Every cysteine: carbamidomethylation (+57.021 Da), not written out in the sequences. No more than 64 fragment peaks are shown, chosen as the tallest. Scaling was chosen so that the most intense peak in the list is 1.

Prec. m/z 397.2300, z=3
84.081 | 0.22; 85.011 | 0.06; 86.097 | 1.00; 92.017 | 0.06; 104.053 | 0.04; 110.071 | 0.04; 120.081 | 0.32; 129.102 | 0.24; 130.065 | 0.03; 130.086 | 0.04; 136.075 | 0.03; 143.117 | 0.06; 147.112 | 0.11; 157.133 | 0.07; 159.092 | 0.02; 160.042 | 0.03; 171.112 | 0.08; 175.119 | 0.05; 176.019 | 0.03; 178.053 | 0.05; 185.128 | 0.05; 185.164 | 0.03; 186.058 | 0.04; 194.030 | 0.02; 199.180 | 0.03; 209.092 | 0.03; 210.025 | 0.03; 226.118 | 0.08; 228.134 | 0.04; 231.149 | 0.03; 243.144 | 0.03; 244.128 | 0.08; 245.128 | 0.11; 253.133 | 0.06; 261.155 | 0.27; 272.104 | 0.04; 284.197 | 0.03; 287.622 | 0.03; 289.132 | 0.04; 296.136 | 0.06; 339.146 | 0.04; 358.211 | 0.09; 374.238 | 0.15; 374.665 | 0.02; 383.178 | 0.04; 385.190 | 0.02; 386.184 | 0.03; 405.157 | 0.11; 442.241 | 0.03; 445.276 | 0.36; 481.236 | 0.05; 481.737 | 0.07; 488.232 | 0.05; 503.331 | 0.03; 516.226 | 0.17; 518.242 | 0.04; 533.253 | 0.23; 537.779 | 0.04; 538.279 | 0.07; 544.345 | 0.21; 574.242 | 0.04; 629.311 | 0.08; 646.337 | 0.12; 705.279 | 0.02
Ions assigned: y1 (147.112) | y2 (261.155) | y3 (374.238) | y4 (445.276) | y5 (544.345) | b2 (289.132) | b3 (386.184) | b4 (533.253) | b5 (646.337) | y1-H2O (129.102) | y1-NH3 (130.086) | y2-H2O (243.144) | y2-NH3 (244.128) | b2-NH3 (272.104) | b4-NH3 (516.226) | b5-NH3 (629.311) | int VA-CO (143.117) | int AL-CO (157.133) | int VA (171.112) | int AL (185.128) | int LN (228.134) | int PF (245.128) | int IVA (284.197) | int PFI (358.211) | int CPF (405.157) | int CPFI (518.242) | Imm-K-NH3 (84.081) | Imm-L/I (86.097) | Imm-F (120.081)
Rank 1: KCPFIVALNK
Conf.: 0.99
Chemical formula: C55H92N14O13S
Calculated mass: 1188.6689 Da
Matched intensity: 76%
Organism: Homo sapiens

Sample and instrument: The sample originates from Homo sapiens. Conditions of this sample: material: skin fibroblasts; treatment: anti-PSMC3 immunoprecipitation. The instrument in this experiment was Q Exactive.